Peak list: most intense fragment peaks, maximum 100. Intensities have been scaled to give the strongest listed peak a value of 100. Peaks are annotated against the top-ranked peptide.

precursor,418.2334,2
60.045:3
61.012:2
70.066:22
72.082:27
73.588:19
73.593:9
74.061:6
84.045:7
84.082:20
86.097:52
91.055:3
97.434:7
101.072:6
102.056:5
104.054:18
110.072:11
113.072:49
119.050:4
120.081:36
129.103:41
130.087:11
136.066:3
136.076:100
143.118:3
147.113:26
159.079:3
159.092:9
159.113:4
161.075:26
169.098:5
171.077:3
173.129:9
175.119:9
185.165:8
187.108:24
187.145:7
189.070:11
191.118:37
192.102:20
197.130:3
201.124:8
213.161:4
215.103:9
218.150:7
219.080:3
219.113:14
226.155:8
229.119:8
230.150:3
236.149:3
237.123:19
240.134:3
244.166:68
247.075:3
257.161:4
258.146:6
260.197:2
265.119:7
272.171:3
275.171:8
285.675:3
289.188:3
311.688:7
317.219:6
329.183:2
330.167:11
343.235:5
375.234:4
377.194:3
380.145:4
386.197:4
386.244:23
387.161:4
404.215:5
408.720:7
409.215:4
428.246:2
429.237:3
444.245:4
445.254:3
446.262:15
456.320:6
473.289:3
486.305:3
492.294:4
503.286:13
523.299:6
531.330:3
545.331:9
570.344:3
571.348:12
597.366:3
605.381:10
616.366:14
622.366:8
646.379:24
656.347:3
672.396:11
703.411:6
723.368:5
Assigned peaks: [(147.11, "y(1)+"), (244.17, "y(2)+"), (343.24, "y(3)+"), (456.32, "y(4)+"), (571.35, "y(5)+"), (672.40, "y(6)+"), (265.12, "b(2)+"), (380.15, "b(3)+"), (129.10, "y(1)-H2O+"), (130.09, "y(1)-NH3+"), (226.16, "y(2)-H2O+"), (237.12, "a(2)+"), (330.17, "internal-TDL"), (429.24, "internal-TDLV"), (70.07, "imm P"), (72.08, "imm V"), (74.06, "imm T"), (84.08, "imm K-NH3"), (86.10, "imm L/I"), (136.08, "imm Y")]
Ranked matches:
1) YTDLVPK (0.99)
PTMs: none
Chemical formula: C39H62N8O12
Theoretical neutral mass: 834.4487 Da
Precursor mass error: +4.2 ppm
Explained intensity: 41%
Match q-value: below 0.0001
Protein match: SNW domain-containing protein 1 (Snw1, Q9CSN1)
Protein positions: 116-122
Organism: Mus musculus
Observed mass: 834.452 Da
Order not fixed by the main ion series: none

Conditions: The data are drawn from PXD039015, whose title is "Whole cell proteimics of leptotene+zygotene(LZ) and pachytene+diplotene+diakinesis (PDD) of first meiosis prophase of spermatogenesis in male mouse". The biological material was derived from Mus musculus. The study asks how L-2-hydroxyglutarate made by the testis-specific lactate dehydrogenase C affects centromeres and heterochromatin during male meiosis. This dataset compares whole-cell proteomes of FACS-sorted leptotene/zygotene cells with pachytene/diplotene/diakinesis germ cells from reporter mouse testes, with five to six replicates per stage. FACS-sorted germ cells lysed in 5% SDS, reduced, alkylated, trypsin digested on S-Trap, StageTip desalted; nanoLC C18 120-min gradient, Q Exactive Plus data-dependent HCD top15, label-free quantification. The protease used was trypsin. The spectra come from Q Exactive Plus, and fragmentation was by HCD.